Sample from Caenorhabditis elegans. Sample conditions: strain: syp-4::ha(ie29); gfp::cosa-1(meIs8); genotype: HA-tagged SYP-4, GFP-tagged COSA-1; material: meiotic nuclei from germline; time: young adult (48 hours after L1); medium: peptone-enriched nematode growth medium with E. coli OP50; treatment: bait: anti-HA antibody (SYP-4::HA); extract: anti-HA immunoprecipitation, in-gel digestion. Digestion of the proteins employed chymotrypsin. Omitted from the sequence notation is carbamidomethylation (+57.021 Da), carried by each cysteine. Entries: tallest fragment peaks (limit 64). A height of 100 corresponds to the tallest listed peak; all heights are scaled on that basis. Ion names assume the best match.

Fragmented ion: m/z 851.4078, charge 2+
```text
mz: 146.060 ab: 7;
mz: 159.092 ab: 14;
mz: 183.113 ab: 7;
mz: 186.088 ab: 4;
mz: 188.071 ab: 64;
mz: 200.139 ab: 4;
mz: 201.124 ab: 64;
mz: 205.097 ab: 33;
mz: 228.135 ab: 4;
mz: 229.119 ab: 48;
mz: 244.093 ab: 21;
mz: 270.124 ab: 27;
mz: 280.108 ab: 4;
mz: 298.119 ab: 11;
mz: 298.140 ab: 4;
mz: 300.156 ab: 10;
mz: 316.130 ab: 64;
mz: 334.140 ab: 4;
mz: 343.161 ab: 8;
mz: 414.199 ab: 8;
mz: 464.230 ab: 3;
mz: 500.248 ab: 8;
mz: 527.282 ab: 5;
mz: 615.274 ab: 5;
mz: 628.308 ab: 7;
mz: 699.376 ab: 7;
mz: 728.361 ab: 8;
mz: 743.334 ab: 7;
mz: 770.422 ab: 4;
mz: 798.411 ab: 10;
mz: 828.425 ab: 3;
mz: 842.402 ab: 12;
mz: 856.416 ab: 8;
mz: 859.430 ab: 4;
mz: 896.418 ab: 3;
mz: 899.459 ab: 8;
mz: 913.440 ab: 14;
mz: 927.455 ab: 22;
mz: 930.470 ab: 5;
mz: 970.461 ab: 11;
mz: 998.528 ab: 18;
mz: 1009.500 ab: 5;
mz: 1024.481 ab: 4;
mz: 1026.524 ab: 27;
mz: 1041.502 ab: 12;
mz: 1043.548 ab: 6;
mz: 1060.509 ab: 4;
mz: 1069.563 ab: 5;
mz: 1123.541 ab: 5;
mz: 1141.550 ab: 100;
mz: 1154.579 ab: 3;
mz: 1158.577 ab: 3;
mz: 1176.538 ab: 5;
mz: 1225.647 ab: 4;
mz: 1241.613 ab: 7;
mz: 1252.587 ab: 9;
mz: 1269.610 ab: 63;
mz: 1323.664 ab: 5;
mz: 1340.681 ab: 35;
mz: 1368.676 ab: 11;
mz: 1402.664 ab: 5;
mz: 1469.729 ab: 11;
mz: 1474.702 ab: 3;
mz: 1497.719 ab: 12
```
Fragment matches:
1141.550  b10
201.124  a2
316.130  y2-H2O
1269.610  b11
229.119  b2
1340.681  a12
205.097  y1
1026.524  b9
927.455  b8
244.093  int(DQ)
998.528  a9
159.092  imm W
1497.719  b13
842.402  p-H2O^2
1368.676  b12
1469.729  a13
300.156  b3
798.411  b7
1252.587  b11-NH3
899.459  a8
500.248  int(DREV)
343.161  int(NLD)
414.199  b4
1241.613  a11
1123.541  b10-H2O
1009.500  b9-NH3
527.282  b5
1402.664  y11
228.135  int(NL)
186.088  int(AN)
200.139  int(NL-CO)
770.422  a7
1060.509  y8
334.140  y2
464.230  b8^2
Likeliest peptide: DLANLDREVDQVEW
Conf.: 99%
Other contenders: none
Monoisotopic mass: 1700.8006 Da | Mass error: +0.3 ppm | Share of listed intensity explained: 72% | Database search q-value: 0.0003 | Measured neutral mass: 1700.801 Da | Residues the ladder does not order: D1-L2